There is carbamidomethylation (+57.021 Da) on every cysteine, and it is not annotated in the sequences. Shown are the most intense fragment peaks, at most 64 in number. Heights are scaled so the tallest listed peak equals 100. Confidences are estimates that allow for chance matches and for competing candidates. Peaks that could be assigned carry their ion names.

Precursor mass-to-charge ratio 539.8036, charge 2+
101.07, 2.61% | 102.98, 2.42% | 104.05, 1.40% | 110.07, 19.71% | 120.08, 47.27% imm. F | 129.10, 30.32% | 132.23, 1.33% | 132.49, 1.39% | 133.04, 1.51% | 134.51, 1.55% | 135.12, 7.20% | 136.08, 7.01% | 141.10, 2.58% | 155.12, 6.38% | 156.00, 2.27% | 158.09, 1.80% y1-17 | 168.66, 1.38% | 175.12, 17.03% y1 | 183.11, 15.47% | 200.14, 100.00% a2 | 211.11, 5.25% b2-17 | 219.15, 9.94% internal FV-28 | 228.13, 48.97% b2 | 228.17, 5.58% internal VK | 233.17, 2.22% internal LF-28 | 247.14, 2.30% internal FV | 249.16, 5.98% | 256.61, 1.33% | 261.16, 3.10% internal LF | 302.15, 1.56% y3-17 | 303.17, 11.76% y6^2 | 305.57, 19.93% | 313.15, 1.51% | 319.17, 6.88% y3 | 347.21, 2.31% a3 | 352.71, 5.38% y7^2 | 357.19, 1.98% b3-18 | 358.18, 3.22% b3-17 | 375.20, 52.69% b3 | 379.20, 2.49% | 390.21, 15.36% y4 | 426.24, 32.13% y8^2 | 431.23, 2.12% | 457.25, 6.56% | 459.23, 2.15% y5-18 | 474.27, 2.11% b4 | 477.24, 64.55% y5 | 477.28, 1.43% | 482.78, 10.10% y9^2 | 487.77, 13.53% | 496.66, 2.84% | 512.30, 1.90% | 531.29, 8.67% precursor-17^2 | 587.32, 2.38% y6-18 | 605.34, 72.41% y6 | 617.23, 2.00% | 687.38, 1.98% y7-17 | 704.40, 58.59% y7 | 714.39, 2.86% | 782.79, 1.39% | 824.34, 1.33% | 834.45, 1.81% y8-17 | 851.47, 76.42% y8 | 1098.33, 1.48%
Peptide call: NLFVKSAGSR
Assignment confidence: 0.99
Monoisotopic mass: 1077.5931 Da
Matched intensity: 80%
Cleavages seen: 8 of 9
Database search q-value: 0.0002
Protein: Collagen alpha-3(VI) chain (Col6a3, E9PWQ3)
Position in protein: 1523-1532
Species: Mus musculus

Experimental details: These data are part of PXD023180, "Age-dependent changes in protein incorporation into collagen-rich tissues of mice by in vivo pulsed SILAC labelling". Sample species: Mus musculus. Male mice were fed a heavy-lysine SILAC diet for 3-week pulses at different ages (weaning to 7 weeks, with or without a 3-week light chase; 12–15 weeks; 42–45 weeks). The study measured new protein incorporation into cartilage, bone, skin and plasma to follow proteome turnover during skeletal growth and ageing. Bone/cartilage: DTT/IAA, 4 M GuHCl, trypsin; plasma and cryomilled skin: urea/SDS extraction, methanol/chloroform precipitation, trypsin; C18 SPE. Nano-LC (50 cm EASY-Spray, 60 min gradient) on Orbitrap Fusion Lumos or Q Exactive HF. Recorded for this sample: treatment: pulsed SILAC heavy lysine diet. The digesting enzyme was trypsin. Frag. method: HCD.